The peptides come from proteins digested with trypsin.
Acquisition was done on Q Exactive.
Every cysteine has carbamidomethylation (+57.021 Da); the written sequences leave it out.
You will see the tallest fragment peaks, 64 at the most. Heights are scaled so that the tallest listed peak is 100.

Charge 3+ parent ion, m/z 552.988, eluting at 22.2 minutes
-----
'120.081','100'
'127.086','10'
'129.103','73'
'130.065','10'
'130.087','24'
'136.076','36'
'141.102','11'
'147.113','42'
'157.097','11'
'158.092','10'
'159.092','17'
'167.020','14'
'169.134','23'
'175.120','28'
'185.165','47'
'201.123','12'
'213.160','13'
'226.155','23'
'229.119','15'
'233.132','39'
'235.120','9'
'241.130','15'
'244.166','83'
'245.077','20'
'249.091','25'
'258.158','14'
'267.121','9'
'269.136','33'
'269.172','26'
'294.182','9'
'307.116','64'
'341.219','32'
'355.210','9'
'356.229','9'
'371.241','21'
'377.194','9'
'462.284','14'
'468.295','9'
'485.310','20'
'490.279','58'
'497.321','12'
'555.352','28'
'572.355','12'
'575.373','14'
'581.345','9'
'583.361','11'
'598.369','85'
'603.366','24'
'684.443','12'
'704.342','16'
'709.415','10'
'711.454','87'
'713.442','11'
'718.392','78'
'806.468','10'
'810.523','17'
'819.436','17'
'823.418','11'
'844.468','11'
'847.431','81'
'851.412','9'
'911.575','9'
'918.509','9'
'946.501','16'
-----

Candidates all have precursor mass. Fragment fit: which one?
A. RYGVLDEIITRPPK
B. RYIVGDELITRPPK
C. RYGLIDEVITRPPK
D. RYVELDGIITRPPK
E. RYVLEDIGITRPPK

Answer: C, RYGLIDEVITRPPK.

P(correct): 0.99
Identified fragments: [(711.454, "y6"), (598.369, "y5"), (244.166, "y2"), (847.431, "b7"), (718.392, "b6"), (129.103, "y1-H2O"), (490.279, "b4"), (185.165, "internal VI-CO"), (147.113, "y1"), (136.076, "Y immonium"), (341.219, "y3"), (603.366, "b5"), (130.087, "y1-NH3"), (226.155, "y2-H2O"), (371.241, "internal ITR"), (245.077, "internal DE"), (819.436, "a7"), (810.523, "y7"), (946.501, "b8"), (229.119, "internal ID"), (462.284, "a4"), (258.158, "internal TR"), (213.160, "internal VI"), (201.123, "internal ID-CO"), (497.321, "y4"), (918.509, "a8"), (355.210, "internal TRP"), (356.229, "y6^2"), (468.295, "internal ITRP"), (581.345, "y5-NH3"), (377.194, "b3")]